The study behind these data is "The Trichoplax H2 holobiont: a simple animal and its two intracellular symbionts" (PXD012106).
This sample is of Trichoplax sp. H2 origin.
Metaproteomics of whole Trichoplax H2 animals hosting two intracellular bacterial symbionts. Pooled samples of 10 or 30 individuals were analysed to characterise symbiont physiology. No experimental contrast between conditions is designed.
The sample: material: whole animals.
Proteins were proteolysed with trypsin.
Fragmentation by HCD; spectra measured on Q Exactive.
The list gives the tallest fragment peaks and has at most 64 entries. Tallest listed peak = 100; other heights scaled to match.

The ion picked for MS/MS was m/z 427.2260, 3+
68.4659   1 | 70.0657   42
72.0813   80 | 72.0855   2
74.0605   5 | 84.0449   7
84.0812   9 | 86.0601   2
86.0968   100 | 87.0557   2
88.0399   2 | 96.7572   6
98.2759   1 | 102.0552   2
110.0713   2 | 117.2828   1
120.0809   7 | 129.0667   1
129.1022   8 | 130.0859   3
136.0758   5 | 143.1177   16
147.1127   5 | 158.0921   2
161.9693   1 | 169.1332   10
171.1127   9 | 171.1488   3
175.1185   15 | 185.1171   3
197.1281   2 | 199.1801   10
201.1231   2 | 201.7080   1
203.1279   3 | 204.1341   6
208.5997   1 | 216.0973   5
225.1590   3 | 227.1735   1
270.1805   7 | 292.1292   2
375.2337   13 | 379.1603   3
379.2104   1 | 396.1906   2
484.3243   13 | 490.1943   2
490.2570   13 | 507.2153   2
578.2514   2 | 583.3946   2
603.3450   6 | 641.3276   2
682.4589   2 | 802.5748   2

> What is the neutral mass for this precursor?
1278.656 Da; that is (m/z − 1.00728) times 3.

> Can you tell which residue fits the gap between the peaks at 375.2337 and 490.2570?
That is a gap of 115.0233, so it matches aspartate (D) (residue mass 115.0269).

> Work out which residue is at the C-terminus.
Arginine, symbol R.

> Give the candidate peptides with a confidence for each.
#1 TNYQAVLDSIR [99%]

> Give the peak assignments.
| m/z | ion |
|---|---|
| 72.0813 | imm V |
| 74.0605 | a1 |
| 84.0449 | imm Q-NH3 |
| 86.0968 | imm L/I |
| 87.0557 | imm N |
| 88.0399 | imm D |
| 136.0758 | imm Y |
| 143.1177 | AV-CO internal |
| 158.0921 | y1-NH3 |
| 171.1127 | AV internal |
| 175.1185 | y1 |
| 201.1231 | SI internal |
| 216.0973 | b2 |
| 292.1292 | YQ internal |
| 375.2337 | y3 |
| 379.1603 | b3 |
| 490.1943 | b4-NH3 |
| 490.2570 | y4 |
| 507.2153 | b4 |
| 578.2514 | b5 |
| 603.3450 | y5 |

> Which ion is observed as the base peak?
Assignment for m/z 86.0968: imm L/I, i.e. the immonium ion of leucine or isoleucine.